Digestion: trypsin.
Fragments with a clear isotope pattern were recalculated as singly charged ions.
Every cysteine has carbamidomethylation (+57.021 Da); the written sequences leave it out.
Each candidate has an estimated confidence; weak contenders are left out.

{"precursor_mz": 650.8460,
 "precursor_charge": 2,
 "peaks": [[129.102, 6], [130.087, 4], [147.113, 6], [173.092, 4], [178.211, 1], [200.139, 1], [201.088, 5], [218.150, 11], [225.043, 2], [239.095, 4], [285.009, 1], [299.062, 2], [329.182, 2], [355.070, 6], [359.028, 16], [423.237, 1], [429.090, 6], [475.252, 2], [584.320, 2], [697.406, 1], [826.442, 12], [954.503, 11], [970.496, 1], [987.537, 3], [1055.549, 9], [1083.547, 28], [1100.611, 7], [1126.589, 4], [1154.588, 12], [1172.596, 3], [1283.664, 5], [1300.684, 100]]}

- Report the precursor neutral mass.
  Multiplying (m/z − 1.00728) by 2 gives a neutral mass of 1299.677 Da.

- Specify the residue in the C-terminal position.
  Lysine, K.

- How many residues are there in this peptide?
  Residue count: 11.

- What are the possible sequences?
  1) AEINRLEQEAK (confidence 0.99)

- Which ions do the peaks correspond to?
  129.102: y1-H2O | 130.087: y1-NH3 | 147.113: y1 | 173.092: a2 | 200.139: y2-H2O | 201.088: b2 | 218.150: y2 | 329.182: y3-H2O | 475.252: y4 | 584.320: b5 | 697.406: b6 | 826.442: b7 | 954.503: b8 | 970.496: y8-NH3 | 1055.549: a9 | 1083.547: b9 | 1100.611: y9 | 1126.589: a10 | 1154.588: b10 | 1300.684: p

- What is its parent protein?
  CDK-activating kinase assembly factor MAT1 (LOC113499156, A0A7E5W3V7, Trichoplusia ni), residues 163 to 173.

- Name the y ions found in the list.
  y1, y2, y4 and y9.